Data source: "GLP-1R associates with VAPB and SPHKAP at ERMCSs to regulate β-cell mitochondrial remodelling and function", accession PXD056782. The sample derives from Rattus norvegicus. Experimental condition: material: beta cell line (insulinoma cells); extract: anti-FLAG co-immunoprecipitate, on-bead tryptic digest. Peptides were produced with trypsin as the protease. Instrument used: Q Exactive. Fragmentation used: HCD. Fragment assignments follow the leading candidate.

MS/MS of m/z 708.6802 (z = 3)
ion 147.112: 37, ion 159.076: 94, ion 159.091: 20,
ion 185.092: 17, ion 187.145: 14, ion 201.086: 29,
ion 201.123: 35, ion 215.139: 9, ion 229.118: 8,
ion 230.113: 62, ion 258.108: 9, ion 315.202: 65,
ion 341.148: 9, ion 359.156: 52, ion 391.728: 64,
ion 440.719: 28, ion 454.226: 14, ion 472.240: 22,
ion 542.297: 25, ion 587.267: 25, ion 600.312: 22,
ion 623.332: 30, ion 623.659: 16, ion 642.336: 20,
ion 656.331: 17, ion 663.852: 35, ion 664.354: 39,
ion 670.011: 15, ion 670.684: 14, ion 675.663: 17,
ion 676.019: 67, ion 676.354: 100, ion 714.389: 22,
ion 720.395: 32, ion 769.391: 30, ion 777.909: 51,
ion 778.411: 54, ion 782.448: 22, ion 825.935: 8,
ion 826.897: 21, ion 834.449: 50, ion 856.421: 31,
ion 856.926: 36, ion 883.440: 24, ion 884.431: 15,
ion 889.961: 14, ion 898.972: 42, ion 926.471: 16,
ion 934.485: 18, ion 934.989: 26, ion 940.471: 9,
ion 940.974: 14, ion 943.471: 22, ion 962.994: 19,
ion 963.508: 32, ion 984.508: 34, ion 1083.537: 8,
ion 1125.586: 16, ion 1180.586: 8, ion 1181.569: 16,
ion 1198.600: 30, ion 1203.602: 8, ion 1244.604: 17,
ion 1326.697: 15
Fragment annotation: y1 147.112; y3 315.202; y7^2 440.719; y13^2 769.391; y14^2 826.897; y15^2 883.440; b2 159.076; b3 230.113; b4 359.156; b5 472.240; b6 587.267; b9 943.471; b12 1244.604; y2-NH3 201.123; y7-H3PO4 782.448; y7-H3PO4^2 391.728; y9-H3PO4 984.508; y10-H3PO4^2 542.297; y11-H3PO4 1198.600; y12-H3PO4 1326.697; y12-H3PO4^2 663.852; y13-H3PO4^2 720.395; y14-H3PO4^2 777.909; y15-H3PO4^2 834.449; y16-H3PO4^2 898.972; y17-H3PO4^2 934.485; y18-H3PO4^2 962.994; b4-H2O 341.148; b5-H2O 454.226; b16-H3PO4^2 856.421; b18-H3PO4^2 940.471; p-H3PO4^3 676.019; internal AE 201.086; internal LD 229.118; internal GAE 258.108; y12-H3PO4^2 M+1 664.354; p-H3PO4^3 M+1 676.354; y14-H3PO4^2 M+1 778.411; b16-H3PO4^2 M+1 856.926; y17-H3PO4^2 M+1 934.989; b18-H3PO4^2 M+1 940.974
Assignment: TGAELDIKDVSDERLS(+79.97)PAK (0.90)
Calculated mass: 2123.0147 Da | Explained intensity: 79% | Backbone bonds with an ion: 9 of 18 | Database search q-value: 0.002 | Source protein: Microtubule-associated protein 1B (Map1b, P15205) | Protein's organism: Rattus norvegicus | Neutral mass: 2123.019 Da